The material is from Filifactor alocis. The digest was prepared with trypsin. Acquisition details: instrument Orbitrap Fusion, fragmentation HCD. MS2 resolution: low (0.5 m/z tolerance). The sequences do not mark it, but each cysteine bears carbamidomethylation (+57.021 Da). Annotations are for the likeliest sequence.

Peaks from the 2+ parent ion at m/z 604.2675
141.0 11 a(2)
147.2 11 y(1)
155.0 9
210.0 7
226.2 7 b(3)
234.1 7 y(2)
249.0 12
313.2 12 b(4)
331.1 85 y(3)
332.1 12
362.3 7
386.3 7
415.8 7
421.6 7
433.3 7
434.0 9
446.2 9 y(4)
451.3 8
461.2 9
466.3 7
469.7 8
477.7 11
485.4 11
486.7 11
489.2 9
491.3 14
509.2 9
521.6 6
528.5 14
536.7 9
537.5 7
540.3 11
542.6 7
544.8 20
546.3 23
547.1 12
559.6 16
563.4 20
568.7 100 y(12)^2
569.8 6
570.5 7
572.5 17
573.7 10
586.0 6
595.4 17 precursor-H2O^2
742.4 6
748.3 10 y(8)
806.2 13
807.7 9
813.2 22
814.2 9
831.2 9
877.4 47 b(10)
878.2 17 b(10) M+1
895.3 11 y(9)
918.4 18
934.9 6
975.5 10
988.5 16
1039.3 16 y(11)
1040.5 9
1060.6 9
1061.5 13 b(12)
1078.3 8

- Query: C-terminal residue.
  Lysine, symbol K.

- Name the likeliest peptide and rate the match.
  APGSM[+15.9949]GSASDPSK - confident